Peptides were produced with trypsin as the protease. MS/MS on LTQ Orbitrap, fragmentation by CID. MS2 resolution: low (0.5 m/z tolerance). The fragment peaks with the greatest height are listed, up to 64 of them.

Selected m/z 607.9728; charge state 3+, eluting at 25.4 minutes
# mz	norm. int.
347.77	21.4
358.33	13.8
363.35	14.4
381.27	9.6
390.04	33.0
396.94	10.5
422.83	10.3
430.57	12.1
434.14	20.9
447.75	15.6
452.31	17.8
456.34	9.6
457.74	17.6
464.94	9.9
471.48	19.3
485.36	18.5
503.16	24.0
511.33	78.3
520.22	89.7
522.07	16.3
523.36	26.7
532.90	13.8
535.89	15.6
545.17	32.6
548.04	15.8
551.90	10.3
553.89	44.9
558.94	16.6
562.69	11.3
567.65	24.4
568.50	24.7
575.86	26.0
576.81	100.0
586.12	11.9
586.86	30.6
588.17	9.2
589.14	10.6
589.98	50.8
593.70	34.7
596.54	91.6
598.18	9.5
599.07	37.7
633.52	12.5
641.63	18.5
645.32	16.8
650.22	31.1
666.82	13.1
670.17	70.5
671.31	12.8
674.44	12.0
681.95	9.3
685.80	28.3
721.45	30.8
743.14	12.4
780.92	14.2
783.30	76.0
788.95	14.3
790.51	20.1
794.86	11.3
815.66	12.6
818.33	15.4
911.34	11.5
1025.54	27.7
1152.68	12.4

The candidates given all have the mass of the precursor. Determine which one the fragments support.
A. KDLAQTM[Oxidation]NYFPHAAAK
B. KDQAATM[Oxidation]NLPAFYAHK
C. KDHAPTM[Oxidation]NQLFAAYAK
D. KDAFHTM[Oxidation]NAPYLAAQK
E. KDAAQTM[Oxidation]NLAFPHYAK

C = KDHAPTM[Oxidation]NQLFAAYAK.

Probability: 98%
Ions assigned:
- 523.36: y5
- 670.17: y6 +F
- 783.30: y7 +L
- 1025.54: y9 +NQ
- 586.86: y10++ +M[Oxidation]
- 520.22: b9++
- 576.81: b10++ +L
- 511.33: b9-H2O++
- 381.27: y3 or b3
- 452.31: y4 or b4
- 456.34: y8++ or b8++
- 650.22: b6 or b11++
- 685.80: y12++ or b12++
- 721.45: y13++ or b13++
- 911.34: b8 or y8
- 671.31: y6 isotope